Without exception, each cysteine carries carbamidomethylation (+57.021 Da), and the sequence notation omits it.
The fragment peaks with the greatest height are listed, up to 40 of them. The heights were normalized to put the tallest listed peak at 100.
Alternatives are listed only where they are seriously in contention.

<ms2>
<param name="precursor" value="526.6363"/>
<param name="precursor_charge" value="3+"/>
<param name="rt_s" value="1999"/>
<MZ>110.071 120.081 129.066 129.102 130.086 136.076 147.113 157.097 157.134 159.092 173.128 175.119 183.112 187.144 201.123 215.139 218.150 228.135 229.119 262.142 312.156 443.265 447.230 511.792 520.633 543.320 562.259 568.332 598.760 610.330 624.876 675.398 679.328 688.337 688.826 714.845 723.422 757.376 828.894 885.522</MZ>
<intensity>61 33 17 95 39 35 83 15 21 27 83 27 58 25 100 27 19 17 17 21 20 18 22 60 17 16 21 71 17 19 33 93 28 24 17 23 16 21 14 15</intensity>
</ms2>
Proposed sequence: EVTLIHSRVPLADK (99%)
Modifications: none; Chemical formula: C70H120N20O21; Calculated monoisotopic mass: 1576.8937 Da; Precursor error: -4.2 ppm; Source protein: Ferroptosis suppressor protein 1 (Aifm2, Q8BUE4); Protein positions: 169-182; Organism: Mus musculus; Precursor neutral mass: 1576.887 Da; Stretches of unproven order: E1-V2, S7-V9, P10-A12
Assigned peaks: {"y1": 147.11, "y2": 262.14, "y5": 543.32, "y8": 885.52, "y8(2+)": 443.27, "y9(2+)": 511.79, "y10(2+)": 568.33, "y11(2+)": 624.88, "y12(2+)": 675.40, "b2": 229.12, "y1-H2O": 129.10, "y1-NH3": 130.09, "b3-H2O": 312.16, "a2": 201.12, "parent-H2O(3+)": 520.63, "TL-CO internal": 187.14, "TL internal": 215.14, "imm H": 110.07}

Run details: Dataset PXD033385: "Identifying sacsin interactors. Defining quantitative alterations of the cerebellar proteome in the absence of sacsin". Species listed for the study: Homo sapiens and Mus musculus. Conditions of this sample: strain: C57BL/6; material: cerebellum; genotype: wild type; extract: whole tissue lysate (8 M urea); method: Orbitrap Exploris 480. Protease used: trypsin. Fragmentation mode: HCD.